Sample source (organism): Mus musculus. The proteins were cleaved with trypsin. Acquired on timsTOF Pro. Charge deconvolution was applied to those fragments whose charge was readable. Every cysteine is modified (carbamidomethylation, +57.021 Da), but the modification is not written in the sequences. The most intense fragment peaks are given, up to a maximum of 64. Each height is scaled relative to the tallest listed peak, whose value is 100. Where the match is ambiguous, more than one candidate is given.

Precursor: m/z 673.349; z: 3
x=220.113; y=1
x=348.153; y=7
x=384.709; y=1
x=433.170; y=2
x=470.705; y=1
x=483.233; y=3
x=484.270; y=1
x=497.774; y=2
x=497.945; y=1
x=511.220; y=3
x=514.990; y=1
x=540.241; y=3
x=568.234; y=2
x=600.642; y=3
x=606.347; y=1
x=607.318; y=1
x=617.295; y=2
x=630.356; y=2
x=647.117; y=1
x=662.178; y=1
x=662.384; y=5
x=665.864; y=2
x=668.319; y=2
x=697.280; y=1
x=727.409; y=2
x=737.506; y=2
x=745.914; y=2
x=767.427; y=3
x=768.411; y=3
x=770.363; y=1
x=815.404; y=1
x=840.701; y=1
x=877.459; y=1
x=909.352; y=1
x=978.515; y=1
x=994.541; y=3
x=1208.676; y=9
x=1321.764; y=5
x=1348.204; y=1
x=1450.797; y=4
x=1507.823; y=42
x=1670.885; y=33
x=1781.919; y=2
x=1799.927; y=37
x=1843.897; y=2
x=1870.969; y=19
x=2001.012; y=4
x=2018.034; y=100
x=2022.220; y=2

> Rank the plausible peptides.
  FAEYGEIK(+86.04)NIHLNLDR	90%

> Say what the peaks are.
* 630.36 = y5
* 767.43 = y6
* 994.54 = y8
* 497.77 = y8^2
* 1208.68 = y9
* 1321.76 = y10
* 1450.80 = y11
* 1507.82 = y12
* 1670.89 = y13
* 1799.93 = y14
* 1870.97 = y15
* 348.15 = b3
* 511.22 = b4
* 568.23 = b5
* 697.28 = b6
* 1843.90 = b15
* 1781.92 = y14-H2O
* 540.24 = a5
* 2018.03 = prec

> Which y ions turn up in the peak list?
y5, y6, y8, y9, y10, y11, y12, y13, y14 and y15.